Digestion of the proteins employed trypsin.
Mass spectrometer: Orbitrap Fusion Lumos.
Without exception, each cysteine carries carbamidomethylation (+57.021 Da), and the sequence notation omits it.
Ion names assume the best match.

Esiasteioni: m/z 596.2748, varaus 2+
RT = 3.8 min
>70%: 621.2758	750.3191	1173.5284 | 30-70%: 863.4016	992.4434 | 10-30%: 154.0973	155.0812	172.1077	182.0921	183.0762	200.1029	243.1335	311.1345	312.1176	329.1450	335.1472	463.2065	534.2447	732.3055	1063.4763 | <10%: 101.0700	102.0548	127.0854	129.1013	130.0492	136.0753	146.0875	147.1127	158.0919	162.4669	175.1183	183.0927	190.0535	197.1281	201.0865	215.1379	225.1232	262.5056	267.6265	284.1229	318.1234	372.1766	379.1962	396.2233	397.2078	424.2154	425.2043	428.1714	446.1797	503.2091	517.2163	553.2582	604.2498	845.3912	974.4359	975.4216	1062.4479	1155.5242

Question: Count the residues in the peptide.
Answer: 10 residues long.

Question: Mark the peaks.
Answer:
175.1183 y1
335.1472 y2
463.2065 y3
534.2447 y4
621.2758 y5
750.3191 y6
863.4016 y7
992.4434 y8
1063.4763 y9
200.1029 b2
329.1450 b3
158.0919 y1-NH3
318.1234 y2-NH3
446.1797 y3-NH3
517.2163 y4-NH3
604.2498 y5-NH3
732.3055 y6-H2O
845.3912 y7-H2O
974.4359 y8-H2O
975.4216 y8-NH3
182.0921 b2-H2O
183.0762 b2-NH3
311.1345 b3-H2O
312.1176 b3-NH3
424.2154 b4-H2O
425.2043 b4-NH3
553.2582 b5-H2O
101.0700 a1
172.1077 a2
201.0865 internal AE
215.1379 internal EL-CO
225.1232 internal EL-H2O
243.1335 internal EL
372.1766 internal ELE
102.0548 immonium E

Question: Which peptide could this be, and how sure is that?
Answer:
  QAELESAQCR, 0.99